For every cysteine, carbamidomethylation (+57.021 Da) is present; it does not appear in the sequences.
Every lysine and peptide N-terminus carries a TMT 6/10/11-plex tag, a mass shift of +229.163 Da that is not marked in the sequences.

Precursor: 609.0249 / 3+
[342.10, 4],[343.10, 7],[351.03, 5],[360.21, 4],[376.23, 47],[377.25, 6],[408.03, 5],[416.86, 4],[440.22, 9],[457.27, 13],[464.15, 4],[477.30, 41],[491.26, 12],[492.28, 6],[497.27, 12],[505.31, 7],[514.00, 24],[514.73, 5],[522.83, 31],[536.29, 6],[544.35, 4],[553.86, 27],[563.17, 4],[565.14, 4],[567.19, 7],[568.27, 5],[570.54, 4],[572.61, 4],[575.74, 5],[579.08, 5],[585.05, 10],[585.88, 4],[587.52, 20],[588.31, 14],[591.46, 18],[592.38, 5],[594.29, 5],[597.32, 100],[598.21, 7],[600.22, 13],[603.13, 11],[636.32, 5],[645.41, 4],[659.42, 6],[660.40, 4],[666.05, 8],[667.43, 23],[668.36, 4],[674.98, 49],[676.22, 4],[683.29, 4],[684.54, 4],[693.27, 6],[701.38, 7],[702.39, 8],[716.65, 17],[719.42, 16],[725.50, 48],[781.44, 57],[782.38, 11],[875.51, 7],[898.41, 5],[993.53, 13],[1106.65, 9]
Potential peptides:
1. QVPLNPDLNQTK (prob. 99%)
Formula: C75[13C]8H139N19[15N]2O24; Monoisotopic mass: 1824.0511 Da; Precursor mass error: +1.0 ppm; Share of listed intensity explained: 60%; Cleavages seen: 8 of 11; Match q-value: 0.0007; Species: Homo sapiens; Neutral mass: 1824.053 Da; Residues the ladder does not order: Q1-V2, P6-D7, N9-Q10
Explained peaks: 376.23 (y(1)); 477.30 (y(2)); 719.42 (y(4)); 360.21 (y(4)²⁺); 522.83 (y(7)²⁺); 636.32 (y(9)²⁺); 457.27 (b(2)); 667.43 (b(4)); 781.44 (b(5)); 993.53 (b(7)); 497.27 (b(7)²⁺); 1106.65 (b(8)); 553.86 (b(8)²⁺); 674.98 (b(10)²⁺); 725.50 (b(11)²⁺); 701.38 (y(4)-H2O); 702.39 (y(4)-NH3); 514.00 (y(7)-H2O²⁺); 536.29 (b(3)-H2O); 666.05 (b(10)-H2O²⁺); 716.65 (b(11)-H2O²⁺); 440.22 (b(2)-NH3 or b(6)²⁺); 603.13 (p-H2O³⁺); 377.25 (y(1)+i); 668.36 (b(4)+i); 782.38 (b(5)+i)

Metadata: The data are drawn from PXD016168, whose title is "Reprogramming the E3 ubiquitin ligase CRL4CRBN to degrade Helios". Organism(s): Homo sapiens. Sample details: run type: fraction series; strain: Jurkat; material: cells; health: T-cell acute lymphoblastic leukemia cell line; time: 4 hours; tmt channels: vehicle (DMSO) x3, ALV1 1 µM, ALV2 1 µM; fraction: 5. Digestion enzyme: trypsin. Fragmentation was carried out by CID, with Orbitrap Fusion Lumos as the instrument. The fragment scans are low resolution (about ±0.5 m/z).